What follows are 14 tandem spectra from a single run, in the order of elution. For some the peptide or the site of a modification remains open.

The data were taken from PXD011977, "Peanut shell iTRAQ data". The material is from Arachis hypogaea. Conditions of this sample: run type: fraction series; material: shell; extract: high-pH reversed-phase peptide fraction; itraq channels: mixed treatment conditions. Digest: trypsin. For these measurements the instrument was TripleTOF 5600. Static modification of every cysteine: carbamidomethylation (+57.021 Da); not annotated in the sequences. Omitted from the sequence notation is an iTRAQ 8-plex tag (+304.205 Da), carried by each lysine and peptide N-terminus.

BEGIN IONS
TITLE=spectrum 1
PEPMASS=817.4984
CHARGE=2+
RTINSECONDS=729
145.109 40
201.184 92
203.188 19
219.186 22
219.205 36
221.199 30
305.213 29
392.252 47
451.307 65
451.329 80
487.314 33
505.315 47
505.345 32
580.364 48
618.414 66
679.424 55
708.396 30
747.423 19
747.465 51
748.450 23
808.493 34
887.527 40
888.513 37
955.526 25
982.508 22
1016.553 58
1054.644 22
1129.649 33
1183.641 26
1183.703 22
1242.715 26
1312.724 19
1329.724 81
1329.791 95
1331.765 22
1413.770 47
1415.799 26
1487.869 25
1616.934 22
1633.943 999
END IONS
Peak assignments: 305.21 [tag ion], 392.25 [b1], 487.31 [b2-H2O], 580.36 [y2], 618.41 [b3], 679.42 [y3], 747.47 [b4], 808.49 [parent-H2O(2+)], 887.53 [y5], 1016.55 [y6], 1129.65 [y7], 1183.64 [b8], 1242.72 [y8]
Sequences that fit:
1. SLIEAHVEK [very high, 99%]
Modified residues: only the fixed ones; Precursor mass error: +9.9 ppm; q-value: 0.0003; Observed mass: 1632.982 Da

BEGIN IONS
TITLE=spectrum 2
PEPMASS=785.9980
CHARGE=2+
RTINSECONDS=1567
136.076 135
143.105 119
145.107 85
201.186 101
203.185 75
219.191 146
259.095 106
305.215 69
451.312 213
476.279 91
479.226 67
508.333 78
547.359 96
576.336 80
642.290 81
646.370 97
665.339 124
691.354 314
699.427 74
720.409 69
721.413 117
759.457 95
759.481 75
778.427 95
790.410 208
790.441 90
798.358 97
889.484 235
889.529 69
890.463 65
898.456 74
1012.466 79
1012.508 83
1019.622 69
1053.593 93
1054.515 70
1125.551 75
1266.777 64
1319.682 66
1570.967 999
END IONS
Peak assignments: 451.31 [y1], 476.28 [b2], 547.36 [a3], 646.37 [b4], 699.43 [y3], 759.46 [b5], 1019.62 [b7], 1570.97 [parent]
Sequences that fit:
1. GNVALIFTK [high, 90%]
Modified residues: only the fixed ones; Precursor mass error: +7.0 ppm; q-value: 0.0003; Observed mass: 1569.981 Da
Likely also present: GVDDVVINNLDVGVEHSNR [z=3] - 642.29 [y5], 790.41 [b5], 889.48 [b6], 1012.47 [y9], 1125.55 [y10]

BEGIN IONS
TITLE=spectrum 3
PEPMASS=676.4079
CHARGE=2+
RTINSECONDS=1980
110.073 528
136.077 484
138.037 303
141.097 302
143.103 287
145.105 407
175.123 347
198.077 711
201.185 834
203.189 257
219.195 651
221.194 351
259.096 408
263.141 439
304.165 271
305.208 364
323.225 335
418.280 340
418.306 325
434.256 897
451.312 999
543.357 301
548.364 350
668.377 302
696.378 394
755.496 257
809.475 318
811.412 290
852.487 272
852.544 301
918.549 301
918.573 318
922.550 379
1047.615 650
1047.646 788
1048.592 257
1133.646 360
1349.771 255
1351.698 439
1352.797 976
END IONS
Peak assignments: 136.08 [Y immonium], 434.26 [b1], 543.36 [y5], 668.38 [a3], 696.38 [b3], 755.50 [y7], 809.48 [b4], 918.57 [y8], 922.55 [b5]
Sequences that fit:
1. EYVILLAAR [high, 95%]
Modified residues: only the fixed ones; Precursor mass error: -12.2 ppm; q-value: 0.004; Observed mass: 1350.801 Da

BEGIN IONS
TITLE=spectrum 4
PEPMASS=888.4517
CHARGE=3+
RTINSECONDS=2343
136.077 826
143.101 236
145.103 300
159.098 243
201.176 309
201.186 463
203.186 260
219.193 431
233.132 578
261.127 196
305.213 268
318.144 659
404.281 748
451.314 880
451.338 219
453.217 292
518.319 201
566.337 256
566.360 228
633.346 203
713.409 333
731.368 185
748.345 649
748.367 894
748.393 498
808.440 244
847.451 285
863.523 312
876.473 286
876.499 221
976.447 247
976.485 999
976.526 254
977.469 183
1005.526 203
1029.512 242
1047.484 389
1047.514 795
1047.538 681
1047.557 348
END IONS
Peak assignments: 136.08 [Y immonium], 305.21 [tag ion], 318.14 [internal PYG], 404.28 [b1], 451.31 [y1], 518.32 [b2], 566.34 [y2], 633.35 [b3], 713.41 [y3], 748.37 [b4], 847.45 [b5], 876.47 [y4], 976.49 [b6], 1005.53 [y5], 1029.51 [b7-H2O], 1047.54 [b7]
Sequences that fit:
1. VNDDVEAPYGYMEYFDK [very high, 99%]
Modified residues: only the fixed ones; Precursor mass error: +22.9 ppm; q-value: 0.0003; Observed mass: 2662.333 Da

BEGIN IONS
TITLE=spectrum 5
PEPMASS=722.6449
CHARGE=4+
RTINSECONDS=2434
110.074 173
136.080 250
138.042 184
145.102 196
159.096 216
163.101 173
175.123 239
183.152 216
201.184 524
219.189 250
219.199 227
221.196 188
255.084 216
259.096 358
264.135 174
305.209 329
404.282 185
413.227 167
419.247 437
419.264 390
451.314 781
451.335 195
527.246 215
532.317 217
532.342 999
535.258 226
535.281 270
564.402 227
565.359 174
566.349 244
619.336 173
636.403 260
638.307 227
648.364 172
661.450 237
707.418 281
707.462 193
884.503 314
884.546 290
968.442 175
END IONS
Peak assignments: 419.26 [b1], 451.31 [y1], 527.25 [internal PSNLD], 532.34 [b2], 565.36 [y2], 636.40 [y3], 884.50 [b6]
Sequences that fit:
1. NLPPSAIGDPSNLDAMGLLAANK [high, 90%]
Modified residues: only the fixed ones; Precursor mass error: -7.9 ppm; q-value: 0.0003; Observed mass: 2886.550 Da

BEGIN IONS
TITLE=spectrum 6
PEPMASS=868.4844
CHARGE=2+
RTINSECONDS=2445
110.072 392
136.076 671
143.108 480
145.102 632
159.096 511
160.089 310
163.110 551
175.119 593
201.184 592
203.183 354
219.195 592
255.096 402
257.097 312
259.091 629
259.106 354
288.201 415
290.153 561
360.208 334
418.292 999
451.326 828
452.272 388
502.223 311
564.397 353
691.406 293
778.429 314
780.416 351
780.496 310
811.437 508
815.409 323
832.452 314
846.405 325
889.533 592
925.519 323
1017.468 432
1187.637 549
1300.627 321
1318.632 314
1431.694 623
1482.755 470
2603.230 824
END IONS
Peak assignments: 175.12 [y1], 418.29 [b1], 778.43 [b5], 811.44 [y7], 925.52 [b6], 1300.63 [y12-H2O], 1318.63 [y12]
Sequences that fit:
1. IMSAAFPPLVDDR [high, 90%]
Modified residues: only the fixed ones; Precursor mass error: +15.0 ppm; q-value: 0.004; Observed mass: 1734.954 Da

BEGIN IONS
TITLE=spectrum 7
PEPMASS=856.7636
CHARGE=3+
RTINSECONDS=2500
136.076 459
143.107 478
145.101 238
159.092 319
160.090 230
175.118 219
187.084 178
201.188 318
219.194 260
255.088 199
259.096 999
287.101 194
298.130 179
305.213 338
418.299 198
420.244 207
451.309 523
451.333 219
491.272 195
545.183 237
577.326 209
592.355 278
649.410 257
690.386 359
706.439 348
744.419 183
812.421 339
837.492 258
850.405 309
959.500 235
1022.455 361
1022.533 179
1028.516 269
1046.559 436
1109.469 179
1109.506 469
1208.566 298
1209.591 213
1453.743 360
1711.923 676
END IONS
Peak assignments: 136.08 [Y immonium], 159.09 [W immonium], 175.12 [y1], 305.21 [tag ion], 812.42 [b5], 850.41 [y8], 959.50 [b6], 1022.46 [y10], 1028.52 [b7-H2O], 1109.51 [y11], 1208.57 [y12]
Sequences that fit:
1. GMVGYFSWQVSGDDTSSTLAR [high, 90%]
Modified residues: only the fixed ones; Precursor mass error: +16.4 ppm; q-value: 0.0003; Observed mass: 2567.269 Da

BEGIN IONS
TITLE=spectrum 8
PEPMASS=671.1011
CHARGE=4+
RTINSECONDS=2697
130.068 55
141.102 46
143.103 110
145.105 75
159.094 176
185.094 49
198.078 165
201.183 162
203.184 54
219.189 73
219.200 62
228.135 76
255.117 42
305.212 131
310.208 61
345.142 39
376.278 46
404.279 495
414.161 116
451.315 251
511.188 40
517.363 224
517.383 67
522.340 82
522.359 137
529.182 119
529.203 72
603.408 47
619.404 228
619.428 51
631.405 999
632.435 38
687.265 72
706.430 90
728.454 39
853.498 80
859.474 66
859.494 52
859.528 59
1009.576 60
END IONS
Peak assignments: 159.09 [W immonium], 305.21 [tag ion], 310.21 [y3(2+)], 376.28 [a1], 404.28 [b1], 414.16 [internal PSND], 451.32 [y1], 517.36 [b2], 522.36 [y2], 529.18 [internal PSNDD], 603.41 [a3], 619.40 [y3], 631.41 [b3], 706.43 [y4], 728.45 [b4], 853.50 [y5], 859.49 [b5]
Sequences that fit:
1. VLNPMPSNDDWVGVFSPAK [very high, 99%]
Modified residues: only the fixed ones; Precursor mass error: -14.6 ppm; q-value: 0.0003; Observed mass: 2680.375 Da

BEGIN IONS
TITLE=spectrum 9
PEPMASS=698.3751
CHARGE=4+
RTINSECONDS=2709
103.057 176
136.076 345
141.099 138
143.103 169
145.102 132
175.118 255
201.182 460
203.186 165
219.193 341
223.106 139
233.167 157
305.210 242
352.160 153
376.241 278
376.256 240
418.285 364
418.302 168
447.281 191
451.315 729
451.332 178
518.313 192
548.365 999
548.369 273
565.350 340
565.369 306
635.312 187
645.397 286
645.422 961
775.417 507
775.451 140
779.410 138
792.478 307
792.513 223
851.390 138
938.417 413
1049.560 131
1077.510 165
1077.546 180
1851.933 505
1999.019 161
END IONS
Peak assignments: 305.21 [tag ion], 376.26 [b1], 447.28 [b2], 451.32 [y1], 518.31 [b3], 548.37 [y2], 645.42 [y3], 775.42 [b6], 775.45 [y4-NH3], 779.41 [b13-H2O(2+)], 792.48 [y4], 1851.93 [b15], 1999.02 [b16]
Sequences that fit:
1. AAAAADPDRVVFSFEFFPPK [high, 90%]
Modified residues: only the fixed ones; Precursor mass error: -10.4 ppm; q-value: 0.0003; Observed mass: 2789.471 Da

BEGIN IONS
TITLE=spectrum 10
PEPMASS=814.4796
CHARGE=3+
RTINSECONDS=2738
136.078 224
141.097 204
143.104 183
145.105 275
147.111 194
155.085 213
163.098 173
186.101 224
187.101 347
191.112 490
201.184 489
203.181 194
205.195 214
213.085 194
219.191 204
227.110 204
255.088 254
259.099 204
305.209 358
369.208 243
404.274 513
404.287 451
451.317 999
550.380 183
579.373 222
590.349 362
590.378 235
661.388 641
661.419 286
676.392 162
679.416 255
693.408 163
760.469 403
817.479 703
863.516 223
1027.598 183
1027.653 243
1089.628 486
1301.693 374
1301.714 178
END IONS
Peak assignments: 213.09 [internal PD], 305.21 [tag ion], 404.29 [b1], 451.32 [y1], 579.37 [y2], 590.35 [b2], 661.39 [b3], 676.39 [y3-NH3], 693.41 [y3], 760.47 [b4], 817.48 [b5], 863.52 [y5], 1027.60 [b7], 1089.63 [y7], 1301.69 [y9]
Sequences that fit:
1. VWAVGPLLPDPEGLNQK [very high, 99%]
Modified residues: only the fixed ones; Precursor mass error: +9.4 ppm; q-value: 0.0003; Observed mass: 2440.417 Da

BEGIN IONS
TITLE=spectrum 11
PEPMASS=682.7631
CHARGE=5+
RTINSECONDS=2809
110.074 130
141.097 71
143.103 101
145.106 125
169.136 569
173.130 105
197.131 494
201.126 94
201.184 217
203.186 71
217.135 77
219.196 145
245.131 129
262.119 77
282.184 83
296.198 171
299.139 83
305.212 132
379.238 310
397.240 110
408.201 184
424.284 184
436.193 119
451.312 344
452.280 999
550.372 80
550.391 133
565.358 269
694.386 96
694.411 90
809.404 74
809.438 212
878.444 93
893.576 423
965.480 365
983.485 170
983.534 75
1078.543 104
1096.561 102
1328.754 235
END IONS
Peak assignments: 110.07 [H immonium], 262.12 [internal FN], 296.20 [internal PVV], 305.21 [tag ion], 397.24 [internal SIPV], 424.28 [a1], 436.19 [internal PSNH], 451.31 [y1], 452.28 [b1], 550.39 [y2], 565.36 [b2], 694.41 [b3], 809.44 [b4], 878.44 [b5-H2O], 893.58 [y5], 965.48 [b6-H2O], 983.49 [b6], 1328.75 [y9]
Sequences that fit:
1. FIEDSSIPVVTVFNNDPSNHPFVVK [high, 90%]
Modified residues: only the fixed ones; Precursor mass error: -11.4 ppm; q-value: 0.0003; Observed mass: 3408.779 Da

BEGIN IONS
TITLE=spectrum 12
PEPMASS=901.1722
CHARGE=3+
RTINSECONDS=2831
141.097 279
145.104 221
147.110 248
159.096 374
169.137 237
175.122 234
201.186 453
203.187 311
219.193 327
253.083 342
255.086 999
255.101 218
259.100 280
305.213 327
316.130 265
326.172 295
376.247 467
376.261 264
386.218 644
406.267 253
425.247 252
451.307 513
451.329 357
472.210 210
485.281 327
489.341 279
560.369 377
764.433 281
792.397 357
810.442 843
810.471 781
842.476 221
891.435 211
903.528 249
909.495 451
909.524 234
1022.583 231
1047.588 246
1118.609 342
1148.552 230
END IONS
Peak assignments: 305.21 [tag ion], 406.27 [b1], 792.40 [b5], 1148.55 [b8]
Sequences that fit:
1. TAGEEVQEVDIISAIEFDK [low, 55%]
2. PFSLMQLDMLRHQAVTIVAAR [very low, 15%]
Another sequence also explains some of the peaks.
Observed mass: 2700.495 Da
Likely also present: AIASQQSGAFTWEIVPVEVPGGR [z=3] - 485.28 [y5], 560.37 [b3], 810.44 [y8], 1118.61 [b9]

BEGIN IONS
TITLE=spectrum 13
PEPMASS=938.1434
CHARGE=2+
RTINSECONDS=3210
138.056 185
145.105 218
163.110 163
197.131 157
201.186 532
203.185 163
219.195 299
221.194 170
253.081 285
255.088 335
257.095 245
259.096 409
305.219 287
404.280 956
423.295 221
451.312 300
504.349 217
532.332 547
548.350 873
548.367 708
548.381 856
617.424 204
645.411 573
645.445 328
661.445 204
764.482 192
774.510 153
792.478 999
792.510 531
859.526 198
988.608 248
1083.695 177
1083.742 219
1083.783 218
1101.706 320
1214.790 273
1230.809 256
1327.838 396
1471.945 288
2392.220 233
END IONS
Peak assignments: 404.28 [b1], 423.30 [internal PVIL], 451.31 [y1], 504.35 [a2], 532.33 [b2], 548.37 [y2], 617.42 [a3], 645.41 [b3], 661.45 [y3], 792.48 [b4], 988.61 [b6], 1083.70 [b7-H2O], 1083.74 [y7], 1101.71 [b7], 1214.79 [b8], 1230.81 [y8], 1327.84 [b9], 1471.95 [y10]
Sequences that fit:
1. VQLFPVILLPK [very high, 99%]
Modified residues: only the fixed ones; Precursor mass error: +26.9 ppm; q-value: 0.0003; Observed mass: 1874.272 Da

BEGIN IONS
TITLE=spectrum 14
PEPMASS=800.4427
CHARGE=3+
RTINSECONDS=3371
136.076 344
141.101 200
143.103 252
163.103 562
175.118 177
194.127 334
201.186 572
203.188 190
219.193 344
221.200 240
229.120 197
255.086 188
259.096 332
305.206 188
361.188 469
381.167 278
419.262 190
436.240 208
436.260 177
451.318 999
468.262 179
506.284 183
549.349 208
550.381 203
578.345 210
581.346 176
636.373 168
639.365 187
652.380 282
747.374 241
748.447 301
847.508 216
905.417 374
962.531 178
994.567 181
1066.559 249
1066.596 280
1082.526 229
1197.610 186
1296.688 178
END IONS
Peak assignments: 136.08 [Y immonium], 451.32 [y1], 1066.56 [b7], 1197.61 [b8], 1296.69 [b9]
Sequences that fit:
1. YIAGELDMVYTSLGMK [high, 90%]
Modified residues: only the fixed ones; Precursor mass error: +13.5 ppm; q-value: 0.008; Observed mass: 2398.306 Da